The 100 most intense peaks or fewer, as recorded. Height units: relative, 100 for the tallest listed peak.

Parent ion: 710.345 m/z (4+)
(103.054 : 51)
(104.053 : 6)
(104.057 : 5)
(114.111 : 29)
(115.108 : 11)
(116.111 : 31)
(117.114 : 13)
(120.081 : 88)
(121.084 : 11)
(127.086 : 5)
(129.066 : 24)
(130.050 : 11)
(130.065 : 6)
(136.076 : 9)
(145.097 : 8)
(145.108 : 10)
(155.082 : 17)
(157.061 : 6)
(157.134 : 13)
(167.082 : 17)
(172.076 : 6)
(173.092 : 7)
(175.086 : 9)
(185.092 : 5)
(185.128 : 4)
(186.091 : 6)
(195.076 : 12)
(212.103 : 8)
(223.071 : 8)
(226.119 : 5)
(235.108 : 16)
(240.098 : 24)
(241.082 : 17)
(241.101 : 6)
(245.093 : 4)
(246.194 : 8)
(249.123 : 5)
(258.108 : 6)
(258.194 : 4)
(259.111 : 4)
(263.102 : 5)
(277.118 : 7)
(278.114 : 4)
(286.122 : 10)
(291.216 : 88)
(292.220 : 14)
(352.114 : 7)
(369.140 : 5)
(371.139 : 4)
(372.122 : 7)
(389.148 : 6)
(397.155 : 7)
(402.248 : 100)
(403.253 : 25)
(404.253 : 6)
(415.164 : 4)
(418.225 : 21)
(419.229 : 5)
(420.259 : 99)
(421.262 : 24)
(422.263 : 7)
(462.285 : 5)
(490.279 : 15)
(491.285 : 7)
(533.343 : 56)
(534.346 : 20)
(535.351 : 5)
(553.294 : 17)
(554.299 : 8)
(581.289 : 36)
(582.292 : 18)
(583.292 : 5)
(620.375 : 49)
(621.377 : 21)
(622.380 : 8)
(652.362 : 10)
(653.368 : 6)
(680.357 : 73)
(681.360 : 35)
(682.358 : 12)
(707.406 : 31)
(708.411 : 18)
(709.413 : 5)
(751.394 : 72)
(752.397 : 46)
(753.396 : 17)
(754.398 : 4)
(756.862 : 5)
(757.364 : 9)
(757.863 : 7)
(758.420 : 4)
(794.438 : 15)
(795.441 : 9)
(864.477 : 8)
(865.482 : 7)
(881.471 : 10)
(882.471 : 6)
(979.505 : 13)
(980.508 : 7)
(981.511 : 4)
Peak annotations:
ion	m/z
y1 +K[iTRAQ4plex]	291.216
y2 +E	420.259
y3 +L	533.343
y4 +S	620.375
y5 +S	707.406
y6 +S	794.438
y7 +S	881.471
b1 +[iTRAQ4plex]-L	258.194
b2 +C[Carbamidomethyl]	418.225
b3 +Y	581.289
b4 +V	680.357
b5 +A	751.394
b6 +L	864.477
b7 +D	979.505
y2-H2O	402.248
a3	553.294
a4	652.362
int. AT-CO	145.097
int. AT-H2O	155.082
int. AL-CO	157.134
int. AT	173.092
int. AL	185.128
int. DF-CO	235.108
int. EQ-H2O	240.098
int. FE-CO	249.123
int. EQ	258.108
int. FE-H2O	259.111
int. DF	263.102
int. FE	277.118
int. QEM-H2O	371.139
int. QEM	389.148
immonium M	104.053
immonium F	120.081
immonium Y	136.076
cleaved tag	145.108
reporter ion	114.111
reporter ion	115.108
reporter ion	116.111
reporter ion	117.114
immonium F 13C	121.084
int. EQ-H2O 13C	241.101
y1 13C	292.220
y2-H2O 13C	403.253
y2-H2O 13C2	404.253
b2 13C	419.229
y2 13C	421.262
y2 13C2	422.263
y3 13C	534.346
y3 13C2	535.351
a3 13C	554.299
b3 13C	582.292
b3 13C2	583.292
y4 13C	621.377
y4 13C2	622.380
a4 13C	653.368
b4 13C	681.360
b4 13C2	682.358
y5 13C	708.411
y5 13C2	709.413
b5 13C	752.397
b5 13C2	753.396
b5 13C3	754.398
y6 13C	795.441
b6 13C	865.482
y7 13C	882.471
b7 13C	980.508
b7 13C2	981.511
Top candidate: [iTRAQ4plex]-LC[Carbamidomethyl]YVALDFEQEMATAASSSSLEK[iTRAQ4plex] 90%
Calculated monoisotopic mass: 2837.3707 Da; Explained intensity: 82%; Cleavages seen: 14 of 22; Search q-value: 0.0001; Precursor neutral mass: 2837.351 Da; Stretches of unproven order: F8-A16

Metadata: The sample was taken from Homo sapiens. Conditions of this sample: material: brain vessel tissue; groups in itraq mix: control and three intracranial aneurysm subgroups (pooled). Protease used: trypsin. Note that the data were acquired on LTQ Orbitrap with HCD fragmentation.